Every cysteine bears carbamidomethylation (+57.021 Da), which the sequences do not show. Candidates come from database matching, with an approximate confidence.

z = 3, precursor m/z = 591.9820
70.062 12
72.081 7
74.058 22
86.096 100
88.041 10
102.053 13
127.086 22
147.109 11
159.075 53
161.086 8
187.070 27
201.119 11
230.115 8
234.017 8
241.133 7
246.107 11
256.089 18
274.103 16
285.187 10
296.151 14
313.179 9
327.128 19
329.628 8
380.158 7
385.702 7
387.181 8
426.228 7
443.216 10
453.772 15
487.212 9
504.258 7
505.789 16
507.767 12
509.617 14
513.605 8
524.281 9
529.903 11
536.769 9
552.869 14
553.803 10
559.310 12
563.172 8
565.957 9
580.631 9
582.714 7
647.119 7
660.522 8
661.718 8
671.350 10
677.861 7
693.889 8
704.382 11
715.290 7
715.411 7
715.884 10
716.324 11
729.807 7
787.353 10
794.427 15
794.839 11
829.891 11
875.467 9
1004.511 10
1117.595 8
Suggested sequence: DASAAAGLLEK[Carbamyl]LSVEEK
How sure: moderate, 80%
Lower-ranked matches: another sequence or form (very weak, 20%)
Labelled peaks:
72.081	imm. V
74.058	y(1)(2+)
86.096	imm. L/I
88.041	a(1)
102.053	imm. E
159.075	a(2)
187.070	b(2)
246.107	a(3)
256.089	b(3)-H2O
274.103	b(3)
296.151	y(5)(2+)
327.128	b(4)-H2O
387.181	y(3)-H2O
487.212	b(6)
504.258	y(4)
559.310	y(9)(2+)
671.350	y(12)-NH3(2+)
704.382	y(6)
715.411	y(13)(2+)
794.427	y(15)(2+)
875.467	y(7)
1004.511	y(8)
1117.595	y(9)

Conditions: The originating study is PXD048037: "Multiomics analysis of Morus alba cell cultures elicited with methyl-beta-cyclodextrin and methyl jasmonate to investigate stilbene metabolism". The sample material stems from Morus alba. Experimental condition: material: suspension culture cells; extract: total protein, phenol extraction, tryptic digest. Protein digestion was performed with trypsin. Run on 6550 iFunnel Q-TOF LC/MS, fragmented with CID.